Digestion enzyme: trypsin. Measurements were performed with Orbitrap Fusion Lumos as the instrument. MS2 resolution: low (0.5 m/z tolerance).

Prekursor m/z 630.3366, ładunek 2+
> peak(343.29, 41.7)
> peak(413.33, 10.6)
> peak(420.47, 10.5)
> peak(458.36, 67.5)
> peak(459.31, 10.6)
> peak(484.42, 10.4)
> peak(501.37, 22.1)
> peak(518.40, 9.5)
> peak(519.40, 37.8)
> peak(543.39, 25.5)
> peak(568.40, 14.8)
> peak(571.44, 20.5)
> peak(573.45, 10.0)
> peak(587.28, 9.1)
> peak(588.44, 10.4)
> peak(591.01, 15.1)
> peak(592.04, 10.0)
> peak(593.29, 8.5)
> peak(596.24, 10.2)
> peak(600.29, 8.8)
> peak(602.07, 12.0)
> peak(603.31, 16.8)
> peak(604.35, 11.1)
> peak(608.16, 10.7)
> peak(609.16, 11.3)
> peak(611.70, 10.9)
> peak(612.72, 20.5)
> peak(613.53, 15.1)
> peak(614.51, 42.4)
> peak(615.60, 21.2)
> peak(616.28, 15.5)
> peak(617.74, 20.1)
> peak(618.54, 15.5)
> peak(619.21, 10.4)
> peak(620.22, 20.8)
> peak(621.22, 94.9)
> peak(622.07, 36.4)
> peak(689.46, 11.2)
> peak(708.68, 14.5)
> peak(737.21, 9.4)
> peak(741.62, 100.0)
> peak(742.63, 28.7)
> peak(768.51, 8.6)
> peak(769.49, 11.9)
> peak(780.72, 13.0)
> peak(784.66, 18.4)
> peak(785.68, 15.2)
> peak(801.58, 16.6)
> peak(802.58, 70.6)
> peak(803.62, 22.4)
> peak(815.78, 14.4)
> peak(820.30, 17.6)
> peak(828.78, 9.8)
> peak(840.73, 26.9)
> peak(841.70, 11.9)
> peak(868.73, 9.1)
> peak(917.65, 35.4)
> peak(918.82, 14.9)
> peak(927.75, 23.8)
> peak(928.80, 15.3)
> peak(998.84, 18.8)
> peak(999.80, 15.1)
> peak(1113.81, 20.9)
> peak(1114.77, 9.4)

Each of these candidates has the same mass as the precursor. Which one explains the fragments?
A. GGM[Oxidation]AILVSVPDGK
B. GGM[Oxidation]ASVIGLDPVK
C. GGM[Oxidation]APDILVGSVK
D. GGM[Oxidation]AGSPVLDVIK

Answer: B (GGM[Oxidation]ASVIGLDPVK). Tally of matched b and y ions: 5 for A, 15 for B, 5 for C and 7 for D.

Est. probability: 99%
Fragment ions: 343.29 is y3, 458.36 is y4, 459.31 is y4 iso1, 501.37 is b6-H2O, 519.40 is b6, 571.44 is y5, 573.45 is y11++, 602.07 is y12++, 614.51 is b7-H2O, 615.60 is b7-H2O iso1, 621.22 is precursor-H2O++, 689.46 is b8, 741.62 is y7, 742.63 is y7 iso1, 784.66 is b9-H2O, 802.58 is b9, 803.62 is b9 iso1, 840.73 is y8, 841.70 is y8 iso1, 917.65 is b10, 918.82 is b10 iso1, 927.75 is y9, 928.80 is y9 iso1, 998.84 is y10, 999.80 is y10 iso1, 1113.81 is b12, 1114.77 is b12 iso1